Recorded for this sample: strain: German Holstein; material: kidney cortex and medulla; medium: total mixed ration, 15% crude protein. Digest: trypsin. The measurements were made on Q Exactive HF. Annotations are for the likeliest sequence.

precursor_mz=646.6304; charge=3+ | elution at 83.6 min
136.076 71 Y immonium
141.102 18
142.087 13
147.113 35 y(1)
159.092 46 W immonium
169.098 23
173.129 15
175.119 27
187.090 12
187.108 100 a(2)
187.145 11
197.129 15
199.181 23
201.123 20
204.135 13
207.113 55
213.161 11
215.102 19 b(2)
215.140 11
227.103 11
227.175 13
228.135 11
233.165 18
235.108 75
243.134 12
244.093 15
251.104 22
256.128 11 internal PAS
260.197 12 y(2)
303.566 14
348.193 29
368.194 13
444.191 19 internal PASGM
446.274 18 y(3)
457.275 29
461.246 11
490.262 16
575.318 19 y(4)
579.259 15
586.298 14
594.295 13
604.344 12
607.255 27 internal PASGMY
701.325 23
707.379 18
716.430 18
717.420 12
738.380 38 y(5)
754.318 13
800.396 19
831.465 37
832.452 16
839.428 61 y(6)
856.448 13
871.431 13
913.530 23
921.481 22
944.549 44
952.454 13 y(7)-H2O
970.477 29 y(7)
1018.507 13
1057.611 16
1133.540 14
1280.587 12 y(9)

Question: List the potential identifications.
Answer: DVPASGMYFMTYEWLK
How sure: high
Competing matches: none
Probable second peptide in the scan: QRPPDLVDFAVDYFTR [z=3] - y(1) = 175.119 | y(4) = 586.298 | b(5) = 594.295 | y(5) = 701.325 | b(6) = 707.379 | y(6) = 800.396 | y(7) = 871.431 | b(8) = 921.481